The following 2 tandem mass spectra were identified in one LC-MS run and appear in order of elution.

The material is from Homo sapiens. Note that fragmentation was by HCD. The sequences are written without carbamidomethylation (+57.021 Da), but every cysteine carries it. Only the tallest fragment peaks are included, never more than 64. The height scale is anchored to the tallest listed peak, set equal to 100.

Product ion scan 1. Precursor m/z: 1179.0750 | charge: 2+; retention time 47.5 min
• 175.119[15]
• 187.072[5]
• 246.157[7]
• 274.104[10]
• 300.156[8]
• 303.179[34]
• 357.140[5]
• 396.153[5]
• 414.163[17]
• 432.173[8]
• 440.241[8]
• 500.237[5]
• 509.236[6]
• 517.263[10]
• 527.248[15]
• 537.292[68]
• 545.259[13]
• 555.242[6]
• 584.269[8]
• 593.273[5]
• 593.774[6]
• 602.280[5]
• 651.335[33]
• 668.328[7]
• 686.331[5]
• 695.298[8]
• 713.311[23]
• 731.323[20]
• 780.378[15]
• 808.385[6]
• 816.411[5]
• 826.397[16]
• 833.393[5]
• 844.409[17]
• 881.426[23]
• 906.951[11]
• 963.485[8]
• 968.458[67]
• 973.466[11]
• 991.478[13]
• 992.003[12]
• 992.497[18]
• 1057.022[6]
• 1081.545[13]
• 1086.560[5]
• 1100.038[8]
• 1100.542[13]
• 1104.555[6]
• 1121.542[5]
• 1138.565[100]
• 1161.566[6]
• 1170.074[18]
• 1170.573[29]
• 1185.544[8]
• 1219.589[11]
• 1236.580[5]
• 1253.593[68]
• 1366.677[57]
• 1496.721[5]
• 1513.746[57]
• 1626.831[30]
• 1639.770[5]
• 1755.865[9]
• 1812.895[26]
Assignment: SASEGLGELFLDGLSTENPHGAR
Confidence in the match: high, 99%
Matched intensity: 91% | Bonds covered: 20 of 22 | Order not fixed by the main ion series: S1-A2, S3-E4
Peak assignments:
y11 1138.565
y5 537.292
y12 1253.593
y9 968.458
y14 1513.746
y13 1366.677
y3 303.179
y6 651.335
y15 1626.831
prec-17^2 1170.573
y17 1812.895
y8 881.426
b8-18 713.311
b8 731.323
y19^2 iso1 992.497
prec-18^2 1170.074
b5-18 414.163
b9 844.409
b9-18 826.397
b6-18 527.248
y7 780.378
y1 175.119
y21^2 iso1 1100.542
y10 1081.545
b6 545.259
b10 991.478
y19^2 992.003
b12 1219.589
b10-18 973.466
y17^2 906.951
a6 517.263
internal SEG 274.104
y16 1755.865
b7-18 584.269
y4 440.241
internal EGL 300.156
y21^2 1100.038
b5 432.173
y18^2 963.485
y2 246.157
b11 1104.555
internal EG 187.072
a9 816.411
b4-18 357.140
b7 602.280
b11-18 1086.560
y11-17 1121.542
y14-17 1496.721

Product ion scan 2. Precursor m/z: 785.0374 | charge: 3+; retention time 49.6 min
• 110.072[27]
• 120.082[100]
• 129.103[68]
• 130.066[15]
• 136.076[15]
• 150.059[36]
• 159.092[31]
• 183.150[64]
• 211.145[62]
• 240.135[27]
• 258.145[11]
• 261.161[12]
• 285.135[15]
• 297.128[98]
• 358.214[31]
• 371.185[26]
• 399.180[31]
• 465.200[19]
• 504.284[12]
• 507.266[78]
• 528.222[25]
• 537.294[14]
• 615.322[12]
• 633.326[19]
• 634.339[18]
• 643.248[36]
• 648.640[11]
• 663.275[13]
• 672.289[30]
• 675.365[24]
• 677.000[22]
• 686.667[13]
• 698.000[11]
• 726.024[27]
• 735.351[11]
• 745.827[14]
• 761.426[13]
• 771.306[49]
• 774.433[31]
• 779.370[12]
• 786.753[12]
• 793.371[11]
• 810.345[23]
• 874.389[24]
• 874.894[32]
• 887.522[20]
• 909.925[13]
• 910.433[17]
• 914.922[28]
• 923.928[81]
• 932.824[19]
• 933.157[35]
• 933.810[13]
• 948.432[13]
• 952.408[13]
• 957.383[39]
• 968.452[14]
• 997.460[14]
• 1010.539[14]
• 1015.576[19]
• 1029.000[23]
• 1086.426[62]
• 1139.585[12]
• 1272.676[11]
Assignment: GGFHEDQWEKEFEKVPLFM
Confidence in the match: high, 99%
Matched intensity: 69% | Bonds covered: 15 of 18 | Order not fixed by the main ion series: G1-F3, P16-L17
Peak assignments:
immonium F 120.082
y2 297.128
b15^2 923.928
y4 507.266
internal PL-28 183.150
b9 1086.426
internal PL 211.145
b7 771.306
b8 957.383
y1 150.059
b6 643.248
b14^2 iso1 874.894
internal PLF 358.214
immonium W 159.092
b4 399.180
b11^2 672.289
b15-18^2 914.922
internal EK-18 240.135
immonium H 110.072
a4 371.185
b5 528.222
b14^2 874.389
b17^2 1029.000
b13^2 810.345
y10^2 634.339
internal FH 285.135
b12^2 745.827
y8 1010.539
b11-18^2 663.275
prec-17^3 779.370
y9 1139.585
internal LF 261.161
internal FEKV 504.284
internal EK 258.145
y16^3 698.000